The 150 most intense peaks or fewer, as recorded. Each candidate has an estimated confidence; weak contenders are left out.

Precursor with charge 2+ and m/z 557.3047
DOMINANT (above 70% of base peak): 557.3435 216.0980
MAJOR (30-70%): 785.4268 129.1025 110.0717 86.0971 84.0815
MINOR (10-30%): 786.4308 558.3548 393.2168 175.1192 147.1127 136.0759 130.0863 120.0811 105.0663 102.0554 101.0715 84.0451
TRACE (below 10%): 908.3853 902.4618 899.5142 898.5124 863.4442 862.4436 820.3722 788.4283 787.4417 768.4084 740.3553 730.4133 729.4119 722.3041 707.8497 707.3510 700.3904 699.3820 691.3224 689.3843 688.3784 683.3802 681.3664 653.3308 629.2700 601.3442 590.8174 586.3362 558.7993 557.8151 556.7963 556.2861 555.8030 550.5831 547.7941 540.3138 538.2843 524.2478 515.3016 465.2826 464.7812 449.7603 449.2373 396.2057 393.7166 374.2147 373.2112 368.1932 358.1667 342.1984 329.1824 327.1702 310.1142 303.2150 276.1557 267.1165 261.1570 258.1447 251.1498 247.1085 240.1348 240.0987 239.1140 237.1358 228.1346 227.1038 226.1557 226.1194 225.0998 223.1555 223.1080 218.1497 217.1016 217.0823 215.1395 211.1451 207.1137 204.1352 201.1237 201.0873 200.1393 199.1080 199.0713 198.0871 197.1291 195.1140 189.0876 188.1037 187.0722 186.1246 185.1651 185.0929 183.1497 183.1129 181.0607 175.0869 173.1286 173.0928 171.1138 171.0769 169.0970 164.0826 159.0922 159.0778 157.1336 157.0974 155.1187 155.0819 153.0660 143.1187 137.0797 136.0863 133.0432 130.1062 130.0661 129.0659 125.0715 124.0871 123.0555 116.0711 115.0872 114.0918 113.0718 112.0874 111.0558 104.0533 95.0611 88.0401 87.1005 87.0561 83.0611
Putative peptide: SQLPSGGLAQR (secure)
Mods: none
Precursor error: +0.9 ppm
Share of listed intensity explained: 33%
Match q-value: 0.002
Species: Homo sapiens
Measured neutral mass: 1112.595 Da
Order taken from the database: S1-Q2, G6-Q10
Labelled peaks:
216.0980 → b2
785.4268 → y8
86.0971 → imm L/I
84.0451 → imm Q-NH3
786.4308 → y8 isotope
393.2168 → y8++
175.1192 → y1
101.0715 → imm Q
329.1824 → b3
688.3784 → y7
898.5124 → y9
199.0713 → b2-NH3
393.7166 → y8++ isotope
217.1016 → b2 isotope
601.3442 → y6
899.5142 → y9 isotope
449.7603 → y9++
87.1005 → imm L/I isotope
112.0874 → imm R-NH3
768.4084 → y8-NH3
228.1346 → int. GGL
198.0871 → b2-H2O
689.3843 → y7 isotope
188.1037 → a2

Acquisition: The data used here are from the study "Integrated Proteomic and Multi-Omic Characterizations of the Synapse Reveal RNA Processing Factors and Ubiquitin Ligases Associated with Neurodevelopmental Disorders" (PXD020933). Species listed for the study: Homo sapiens and Mus musculus. Experimental condition: strain: hiPSC-derived induced neurons; material: induced neurons; time: 3 weeks; extract: postsynaptic density fraction. Digested with trypsin. MS2 spectra: HCD, acquired on Q Exactive.